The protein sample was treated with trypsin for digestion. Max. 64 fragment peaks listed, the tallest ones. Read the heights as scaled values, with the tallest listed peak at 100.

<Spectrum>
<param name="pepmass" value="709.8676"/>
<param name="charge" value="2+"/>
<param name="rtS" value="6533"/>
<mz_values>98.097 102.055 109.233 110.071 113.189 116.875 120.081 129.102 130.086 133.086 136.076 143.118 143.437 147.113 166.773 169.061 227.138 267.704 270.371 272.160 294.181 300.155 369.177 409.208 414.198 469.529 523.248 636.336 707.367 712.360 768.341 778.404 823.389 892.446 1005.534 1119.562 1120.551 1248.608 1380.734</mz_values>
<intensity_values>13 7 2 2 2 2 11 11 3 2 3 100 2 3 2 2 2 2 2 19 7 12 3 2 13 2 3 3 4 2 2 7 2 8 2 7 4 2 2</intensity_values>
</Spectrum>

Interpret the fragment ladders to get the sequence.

The precursor, m/z 709.8676 with charge state 2+, has neutral mass 1417.721 Da.

Beginning at water plus a proton (19.018), read the y ions from the C-terminus:
y1 147.113: +128.095 = K
y2 294.181: +147.068 = F
y3 409.208: +115.027 = D
y4 523.248: +114.040 = N
y5 636.336: +113.088 = L/I
y6 707.367: +71.031 = A
y7 778.404: +71.037 = A
y8 892.446: +114.042 = N
y9 1005.534: +113.088 = L/I
y10 1119.562: +114.028 = N
y11 1248.608: +129.046 = E
Beyond the last y ion, up to the whole peptide (MH+): 170.12 = L/I with the terminal +57.02

Starting from a proton (1.007), the b series reads from the N-terminus:
b2 300.155: +299.148 = perhaps L/I + W (order unknown)
b3 414.198: +114.043 = N
b? 712.360: +298.162 = an unread stretch

Peptide match (cam)-IENLNAALNDFK; calc. mass 1417.720 Da. Telling L from I takes more than these masses.

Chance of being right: 85%
Explained peaks:
ion	m/z
imm(E)	102.055
imm(F)	120.081
y1-H2O+	129.102
y1-NH3+	130.086
a1+	143.118
y1+	147.113
a2+	272.160
y2+	294.181
b2+	300.155
y3+	409.208
b3+	414.198
y4+	523.248
y5+	636.336
y6+	707.367
b6+	712.360
y7+	778.404
y8+	892.446
y9+	1005.534
y10+	1119.562
y11+	1248.608